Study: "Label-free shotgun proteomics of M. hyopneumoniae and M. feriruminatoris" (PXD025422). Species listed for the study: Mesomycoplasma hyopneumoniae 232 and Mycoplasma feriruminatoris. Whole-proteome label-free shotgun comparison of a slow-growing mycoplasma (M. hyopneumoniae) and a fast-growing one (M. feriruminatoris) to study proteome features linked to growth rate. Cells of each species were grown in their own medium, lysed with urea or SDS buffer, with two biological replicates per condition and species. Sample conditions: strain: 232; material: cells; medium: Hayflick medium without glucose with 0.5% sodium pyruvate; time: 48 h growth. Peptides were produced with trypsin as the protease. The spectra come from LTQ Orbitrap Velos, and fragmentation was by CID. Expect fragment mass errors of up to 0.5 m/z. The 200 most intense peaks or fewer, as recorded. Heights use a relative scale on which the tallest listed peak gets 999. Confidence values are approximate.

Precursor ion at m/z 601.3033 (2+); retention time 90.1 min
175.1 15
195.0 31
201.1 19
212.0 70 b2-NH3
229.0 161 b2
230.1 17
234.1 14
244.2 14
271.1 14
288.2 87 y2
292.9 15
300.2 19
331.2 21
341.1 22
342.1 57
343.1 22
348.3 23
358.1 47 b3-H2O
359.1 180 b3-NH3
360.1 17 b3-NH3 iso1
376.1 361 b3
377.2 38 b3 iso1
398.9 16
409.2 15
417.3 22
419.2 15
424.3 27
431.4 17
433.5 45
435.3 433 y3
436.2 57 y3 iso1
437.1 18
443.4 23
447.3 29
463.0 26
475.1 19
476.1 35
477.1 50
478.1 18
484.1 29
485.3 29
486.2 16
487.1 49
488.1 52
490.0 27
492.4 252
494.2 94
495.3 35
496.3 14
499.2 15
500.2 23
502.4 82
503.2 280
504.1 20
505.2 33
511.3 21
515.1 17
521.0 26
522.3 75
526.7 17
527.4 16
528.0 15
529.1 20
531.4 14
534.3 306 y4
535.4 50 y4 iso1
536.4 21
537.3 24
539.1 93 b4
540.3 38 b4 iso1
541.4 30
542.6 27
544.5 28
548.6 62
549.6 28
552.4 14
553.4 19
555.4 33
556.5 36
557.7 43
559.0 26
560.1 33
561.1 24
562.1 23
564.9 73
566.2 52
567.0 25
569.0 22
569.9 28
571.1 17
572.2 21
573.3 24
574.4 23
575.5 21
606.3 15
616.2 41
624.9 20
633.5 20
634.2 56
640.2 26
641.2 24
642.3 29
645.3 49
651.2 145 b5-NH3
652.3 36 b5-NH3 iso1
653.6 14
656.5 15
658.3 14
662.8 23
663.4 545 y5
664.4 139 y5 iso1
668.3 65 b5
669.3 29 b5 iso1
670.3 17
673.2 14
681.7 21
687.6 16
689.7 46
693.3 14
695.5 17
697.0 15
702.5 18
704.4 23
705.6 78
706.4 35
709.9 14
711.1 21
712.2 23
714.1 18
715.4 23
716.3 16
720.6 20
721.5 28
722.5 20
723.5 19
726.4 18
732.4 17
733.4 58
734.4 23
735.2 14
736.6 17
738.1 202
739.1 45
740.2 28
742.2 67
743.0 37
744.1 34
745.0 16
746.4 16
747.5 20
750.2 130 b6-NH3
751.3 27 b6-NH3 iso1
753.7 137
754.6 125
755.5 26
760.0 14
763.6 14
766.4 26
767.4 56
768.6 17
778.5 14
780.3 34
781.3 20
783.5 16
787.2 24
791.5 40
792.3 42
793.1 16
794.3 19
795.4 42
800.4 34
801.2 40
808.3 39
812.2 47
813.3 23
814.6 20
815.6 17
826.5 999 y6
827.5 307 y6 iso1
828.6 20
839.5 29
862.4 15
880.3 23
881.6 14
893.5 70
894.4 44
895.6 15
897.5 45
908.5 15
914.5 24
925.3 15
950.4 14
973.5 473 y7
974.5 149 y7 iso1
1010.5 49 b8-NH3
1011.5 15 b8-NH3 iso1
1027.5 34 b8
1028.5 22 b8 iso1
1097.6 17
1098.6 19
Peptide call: NNFYEVFLR
ID confidence: 0.99
Modifications: none | Elemental formula: C57H80N14O15 | Calculated mass: 1200.5928 Da | Mass error: -0.6 ppm | Share of listed intensity explained: 48% | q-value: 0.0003 | Protein match: ABC transporter permease (dppC, A0A223M9X6) | Residues: 49-57 | Protein's organism: Mesomycoplasma hyopneumoniae | Precursor neutral mass: 1200.592 Da | Order not shown by the fragments: none